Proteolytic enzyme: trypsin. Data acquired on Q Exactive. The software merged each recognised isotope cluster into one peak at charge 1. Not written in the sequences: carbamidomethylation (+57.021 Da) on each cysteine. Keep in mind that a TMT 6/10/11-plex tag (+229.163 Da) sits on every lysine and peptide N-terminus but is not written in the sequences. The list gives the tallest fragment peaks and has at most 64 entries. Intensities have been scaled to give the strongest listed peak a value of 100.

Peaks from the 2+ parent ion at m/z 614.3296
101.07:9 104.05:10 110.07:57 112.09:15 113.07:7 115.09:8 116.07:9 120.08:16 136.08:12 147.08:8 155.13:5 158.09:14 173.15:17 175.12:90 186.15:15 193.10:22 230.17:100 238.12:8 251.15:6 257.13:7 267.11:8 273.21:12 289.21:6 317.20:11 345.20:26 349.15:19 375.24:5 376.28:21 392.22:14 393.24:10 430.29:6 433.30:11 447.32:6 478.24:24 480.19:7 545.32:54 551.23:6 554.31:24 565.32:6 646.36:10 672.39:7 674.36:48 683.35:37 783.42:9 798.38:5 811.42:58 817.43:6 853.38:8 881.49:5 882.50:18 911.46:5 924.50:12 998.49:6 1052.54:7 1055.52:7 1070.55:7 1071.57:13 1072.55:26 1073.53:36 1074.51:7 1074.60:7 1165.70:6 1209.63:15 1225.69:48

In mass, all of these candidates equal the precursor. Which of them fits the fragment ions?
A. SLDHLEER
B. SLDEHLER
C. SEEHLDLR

Option B. Matches (b and y ions) = 8 for A, 11 for B and 3 for C.

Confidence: 0.99
Peak identities: Imm-H (110.07); Imm-R-17 (112.09); y1-17 (158.09); y1 (175.12); intact tag (230.17); a1 (289.21); b1 (317.20); b2 (430.29); b3 (545.32); y4 (554.31); a4 (646.36); b4 (674.36); y5 (683.35); a5 (783.42); y6 (798.38); b5 (811.42); y7 (911.46); b6 (924.50)